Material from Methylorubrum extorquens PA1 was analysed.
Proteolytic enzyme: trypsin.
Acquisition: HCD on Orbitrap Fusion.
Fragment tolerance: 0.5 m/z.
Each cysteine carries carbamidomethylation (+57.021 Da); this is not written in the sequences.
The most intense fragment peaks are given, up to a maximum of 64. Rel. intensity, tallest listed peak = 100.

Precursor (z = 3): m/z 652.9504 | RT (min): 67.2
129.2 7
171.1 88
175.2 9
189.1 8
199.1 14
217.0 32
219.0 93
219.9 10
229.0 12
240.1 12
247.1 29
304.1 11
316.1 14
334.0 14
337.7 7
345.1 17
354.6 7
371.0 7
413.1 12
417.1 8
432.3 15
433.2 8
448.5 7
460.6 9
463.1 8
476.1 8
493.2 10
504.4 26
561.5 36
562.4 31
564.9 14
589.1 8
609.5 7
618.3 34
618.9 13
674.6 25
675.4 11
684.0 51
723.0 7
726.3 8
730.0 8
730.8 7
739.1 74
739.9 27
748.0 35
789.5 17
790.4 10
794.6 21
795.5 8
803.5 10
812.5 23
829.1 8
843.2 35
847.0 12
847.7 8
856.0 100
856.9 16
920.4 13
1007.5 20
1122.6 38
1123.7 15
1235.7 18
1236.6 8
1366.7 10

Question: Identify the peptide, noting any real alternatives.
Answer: DMSEQMLDSMDIEKER [0.99]

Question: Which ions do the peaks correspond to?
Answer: 856.0: y14++, 739.1: y12-H2O++, 684.0: y11++, 1122.6: y9, 561.5: y4, 748.0: y12++, 618.3: y10++, 247.1: b2, 504.4: y8++, 674.6: y5, 812.5: y13++, 1007.5: y8, 1235.7: y10, 789.5: y6, 432.3: y3, 1123.7: y9 iso1, 334.0: b3, 316.1: b3-H2O, 920.4: y7, 847.0: y14-H2O++, 304.1: y2, 675.4: y5 iso1, 1366.7: y11, 790.4: y6 iso1, 803.5: y13-H2O++, 175.2: y1, 476.1: b8++, 463.1: b4, 1236.6: y10 iso1, 847.7: y14-NH3++, 337.7: y5++, 609.5: y10-H2O++